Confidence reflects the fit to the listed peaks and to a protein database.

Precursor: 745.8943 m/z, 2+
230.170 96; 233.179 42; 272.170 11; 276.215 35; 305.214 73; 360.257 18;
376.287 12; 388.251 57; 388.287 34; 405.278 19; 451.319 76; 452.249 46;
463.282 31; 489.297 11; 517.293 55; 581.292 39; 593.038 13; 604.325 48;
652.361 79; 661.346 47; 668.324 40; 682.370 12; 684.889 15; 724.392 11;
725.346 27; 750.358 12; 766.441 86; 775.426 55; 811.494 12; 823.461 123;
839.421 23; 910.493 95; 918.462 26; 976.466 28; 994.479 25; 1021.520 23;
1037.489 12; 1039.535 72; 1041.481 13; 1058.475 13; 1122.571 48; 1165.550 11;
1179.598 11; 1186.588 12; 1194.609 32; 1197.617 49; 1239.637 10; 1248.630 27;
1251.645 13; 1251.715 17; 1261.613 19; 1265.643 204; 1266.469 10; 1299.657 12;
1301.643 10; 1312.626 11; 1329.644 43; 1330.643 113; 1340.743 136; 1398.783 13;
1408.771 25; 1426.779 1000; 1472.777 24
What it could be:
  [TMTpro]-M[Oxidation]ESGPW[Dioxidation]K[TMTpro] (probable)
Chemical formula: C53[13C]14H105N11[15N]4O20S
Theoretical neutral mass: 1489.7732 Da
Intensity explained: 28%
From protein: Small ribosomal subunit protein mS39 (Ptcd3, Q14C51)
Residues: 232-238
Taxon: Mus musculus
Precursor neutral mass: 1489.774 Da
Residues the ladder does not order: P5-W6
Fragment annotation: intact tag = 305.214; y1 = 451.319; b1 = 452.249; b2-CH4SO = 517.293; b2 = 581.292; b3-CH4SO = 604.325; y2-NH3 = 652.361; b4-CH4SO = 661.346; b3 = 668.324; b4 = 725.346; y3 = 766.441; y4 = 823.461; y5 = 910.493; b6-CH4SO = 976.466; y6-H2O = 1021.520; y6 = 1039.535

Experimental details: The sample originates from Mus musculus. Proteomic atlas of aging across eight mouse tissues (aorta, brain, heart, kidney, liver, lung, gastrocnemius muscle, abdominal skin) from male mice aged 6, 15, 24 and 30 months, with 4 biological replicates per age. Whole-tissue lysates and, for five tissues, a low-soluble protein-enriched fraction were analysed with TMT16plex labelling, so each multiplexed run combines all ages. Proteolytic enzyme: trypsin. The mass spectrometer was Orbitrap Fusion Lumos.